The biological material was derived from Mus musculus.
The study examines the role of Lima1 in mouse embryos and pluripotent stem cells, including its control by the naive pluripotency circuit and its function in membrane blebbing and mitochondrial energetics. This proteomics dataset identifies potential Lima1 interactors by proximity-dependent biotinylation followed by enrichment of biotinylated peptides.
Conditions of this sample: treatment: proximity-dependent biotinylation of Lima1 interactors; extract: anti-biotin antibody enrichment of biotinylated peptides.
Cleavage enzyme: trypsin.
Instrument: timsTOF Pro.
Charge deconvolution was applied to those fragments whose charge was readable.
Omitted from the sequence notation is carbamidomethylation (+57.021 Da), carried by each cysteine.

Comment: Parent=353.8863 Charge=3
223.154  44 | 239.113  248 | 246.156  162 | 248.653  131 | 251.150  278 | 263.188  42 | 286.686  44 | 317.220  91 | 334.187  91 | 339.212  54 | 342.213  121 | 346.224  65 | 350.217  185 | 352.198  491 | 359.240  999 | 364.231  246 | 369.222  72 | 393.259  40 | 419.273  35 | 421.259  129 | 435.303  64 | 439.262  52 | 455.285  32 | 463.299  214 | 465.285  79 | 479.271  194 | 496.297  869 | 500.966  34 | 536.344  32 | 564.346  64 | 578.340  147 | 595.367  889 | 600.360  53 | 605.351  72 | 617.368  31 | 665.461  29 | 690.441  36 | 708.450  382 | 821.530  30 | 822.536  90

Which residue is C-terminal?
Arginine (R).

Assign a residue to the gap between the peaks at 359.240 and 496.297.
Observed 137.057, residue mass 137.059, matched to histidine (H).

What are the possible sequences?
THLIVHIAR - 99%

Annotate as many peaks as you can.
internal HL-CO at 223.154 | b(2) at 239.113 | y(2) at 246.156 | y(4)(2+) at 248.653 | internal HL at 251.150 | b(3)-H2O at 334.187 | y(3)-NH3 at 342.213 | internal IVH at 350.217 | b(3) at 352.198 | y(3) at 359.240 | internal HLI at 364.231 | internal VHIA at 421.259 | internal HLIV at 463.299 | b(4) at 465.285 | y(4)-NH3 at 479.271 | y(4) at 496.297 | b(5) at 564.346 | y(5)-NH3 at 578.340 | y(5) at 595.367 | y(6) at 708.450 | y(7) at 821.530

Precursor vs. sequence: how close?
The theoretical m/z is 353.8856, which gives an error of +2.0 ppm.

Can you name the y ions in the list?
y2, y3, y4, y5, y6 and y7.

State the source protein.
Cytoplasmic tRNA 2-thiolation protein 2 (Ctu2, Q3U308), residues 253 to 261.